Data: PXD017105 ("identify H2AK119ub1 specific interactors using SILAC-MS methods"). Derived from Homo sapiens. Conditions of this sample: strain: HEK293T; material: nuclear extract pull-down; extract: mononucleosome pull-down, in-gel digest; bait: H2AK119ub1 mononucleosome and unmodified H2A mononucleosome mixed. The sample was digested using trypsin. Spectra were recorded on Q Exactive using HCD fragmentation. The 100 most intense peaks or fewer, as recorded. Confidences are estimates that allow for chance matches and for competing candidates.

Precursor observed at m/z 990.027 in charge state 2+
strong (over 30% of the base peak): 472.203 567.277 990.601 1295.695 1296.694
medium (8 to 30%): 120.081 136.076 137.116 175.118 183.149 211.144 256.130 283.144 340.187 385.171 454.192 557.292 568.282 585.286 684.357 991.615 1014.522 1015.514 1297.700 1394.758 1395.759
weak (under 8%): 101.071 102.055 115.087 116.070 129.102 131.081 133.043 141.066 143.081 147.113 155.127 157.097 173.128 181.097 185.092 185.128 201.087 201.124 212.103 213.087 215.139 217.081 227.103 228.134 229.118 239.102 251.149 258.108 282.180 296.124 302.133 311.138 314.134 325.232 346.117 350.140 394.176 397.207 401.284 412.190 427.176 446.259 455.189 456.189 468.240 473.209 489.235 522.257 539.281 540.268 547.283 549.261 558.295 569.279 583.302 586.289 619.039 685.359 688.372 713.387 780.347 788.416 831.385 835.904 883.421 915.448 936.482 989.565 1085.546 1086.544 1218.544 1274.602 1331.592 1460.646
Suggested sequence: (cam)-TPESIVPIAPELQPSTSR (75%)
Annotated peaks: immonium Q at 101.07, immonium E at 102.06, a1 at 131.08, internal-PS-CO at 157.10, internal-SI-CO at 173.13, y1 at 175.12, internal-PI-CO at 183.15, internal-PS at 185.09, internal-IA at 185.13, internal-SI at 201.12, internal-PI at 211.14, internal-ES at 217.08, internal-PE at 227.10, a2 at 228.13, b2 at 256.13, internal-PIA at 282.18, internal-PES-H2O at 296.12, internal-PES at 314.13, internal-PEL at 340.19, b3 at 385.17, b4-H2O at 454.19, b4 at 472.20, b4 isotope at 473.21, y5 at 547.28, a5 at 557.29, a5 isotope at 558.30, b5-H2O at 567.28, b5-H2O isotope at 568.28, b5 at 585.29, b5 isotope at 586.29, b6 at 684.36, b6 isotope at 685.36, y7 at 788.42, y9 at 1014.52, y10 at 1085.55, y10 isotope at 1086.54, y12 at 1295.70, y12 isotope at 1296.69, y12 2nd isotope at 1297.70, y13 at 1394.76, y13 isotope at 1395.76